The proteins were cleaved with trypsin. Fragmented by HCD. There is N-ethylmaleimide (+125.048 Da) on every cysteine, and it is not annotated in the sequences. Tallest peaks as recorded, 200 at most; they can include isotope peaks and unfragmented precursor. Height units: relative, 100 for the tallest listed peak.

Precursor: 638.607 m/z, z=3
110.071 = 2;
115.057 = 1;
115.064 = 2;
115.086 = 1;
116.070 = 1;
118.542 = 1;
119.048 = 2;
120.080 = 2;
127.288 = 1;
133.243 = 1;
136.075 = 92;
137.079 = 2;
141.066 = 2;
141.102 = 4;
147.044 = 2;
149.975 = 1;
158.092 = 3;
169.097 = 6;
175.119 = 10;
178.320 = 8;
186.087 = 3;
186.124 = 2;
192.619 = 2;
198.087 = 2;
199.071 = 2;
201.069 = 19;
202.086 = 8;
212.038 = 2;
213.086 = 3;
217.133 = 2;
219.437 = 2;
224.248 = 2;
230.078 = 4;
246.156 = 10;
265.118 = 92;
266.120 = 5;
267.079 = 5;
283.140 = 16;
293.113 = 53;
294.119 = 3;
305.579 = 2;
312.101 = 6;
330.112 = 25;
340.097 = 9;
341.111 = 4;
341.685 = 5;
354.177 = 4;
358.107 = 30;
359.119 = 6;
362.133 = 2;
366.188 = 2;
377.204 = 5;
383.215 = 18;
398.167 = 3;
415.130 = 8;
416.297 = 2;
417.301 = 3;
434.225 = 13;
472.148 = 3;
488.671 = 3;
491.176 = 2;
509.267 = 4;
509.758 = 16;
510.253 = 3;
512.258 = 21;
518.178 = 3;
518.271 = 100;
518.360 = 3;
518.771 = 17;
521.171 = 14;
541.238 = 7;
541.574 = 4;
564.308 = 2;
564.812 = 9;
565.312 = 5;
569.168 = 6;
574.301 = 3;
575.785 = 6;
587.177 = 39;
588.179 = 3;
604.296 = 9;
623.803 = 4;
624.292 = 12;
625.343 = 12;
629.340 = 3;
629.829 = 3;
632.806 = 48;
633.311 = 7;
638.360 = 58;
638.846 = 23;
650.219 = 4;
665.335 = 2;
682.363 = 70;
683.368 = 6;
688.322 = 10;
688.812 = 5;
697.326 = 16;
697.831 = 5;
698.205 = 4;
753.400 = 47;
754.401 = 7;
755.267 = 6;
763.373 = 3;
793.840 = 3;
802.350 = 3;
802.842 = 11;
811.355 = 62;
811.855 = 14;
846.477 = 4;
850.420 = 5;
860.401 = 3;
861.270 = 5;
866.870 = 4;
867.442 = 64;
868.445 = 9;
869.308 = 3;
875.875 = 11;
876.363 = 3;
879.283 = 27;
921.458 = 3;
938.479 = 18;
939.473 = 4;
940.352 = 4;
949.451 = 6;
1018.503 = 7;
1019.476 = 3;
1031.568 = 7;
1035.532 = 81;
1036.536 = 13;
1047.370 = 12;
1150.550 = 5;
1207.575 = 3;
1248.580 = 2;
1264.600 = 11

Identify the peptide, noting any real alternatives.
1. YECEGGDPANAGLEHAR, 99%

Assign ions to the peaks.
175.119 is y1; 246.156 is y2; 383.215 is y3; 512.258 is y4; 625.343 is y5; 682.363 is y6; 341.685 is y6++; 753.400 is y7; 377.204 is y7++; 867.442 is y8; 434.225 is y8++; 938.479 is y9; 1035.532 is y10; 518.271 is y10++; 1150.550 is y11; 575.785 is y11++; 1207.575 is y12; 604.296 is y12++; 1264.600 is y13; 632.806 is y13++; 697.326 is y14++; 811.355 is y15++; 541.238 is y15+++; 875.875 is y16++; 293.113 is b2; 521.171 is b3; 650.219 is b4; 879.283 is b7; 1047.370 is b9; 158.092 is y1-NH3; 366.188 is y3-NH3; 665.335 is y6-NH3; 850.420 is y8-NH3; 921.458 is y9-NH3; 1018.503 is y10-NH3; 509.267 is y10-H2O++; 509.758 is y10-NH3++; 623.803 is y13-H2O++; 624.292 is y13-NH3++; 688.322 is y14-H2O++; 688.812 is y14-NH3++; 802.350 is y15-H2O++; 802.842 is y15-NH3++; 866.870 is y16-H2O++; 861.270 is b7-H2O; 265.118 is a2; 141.102 is PA-CO internal; 169.097 is PA internal; 186.087 is AN internal; 213.086 is DP internal; 230.078 is GGD internal; 283.140 is PAN internal; 330.112 is EC-CO internal; 340.097 is EC-H2O internal; 354.177 is PANA internal; 358.107 is EC internal; 359.119 is EGGD internal; 398.167 is DPAN internal; 415.130 is CEG internal; 472.148 is CEGG internal; 110.071 is imm H; 136.075 is imm Y; 137.079 is imm Y M+1; 266.120 is a2 M+1; 294.119 is b2 M+1; 518.771 is y10++ M+1; 541.574 is y15+++ M+1; 633.311 is y13++ M+1; 683.368 is y6 M+1; 697.831 is y14++ M+1; 754.401 is y7 M+1; 811.855 is y15++ M+1; 868.445 is y8 M+1; 1036.536 is y10 M+1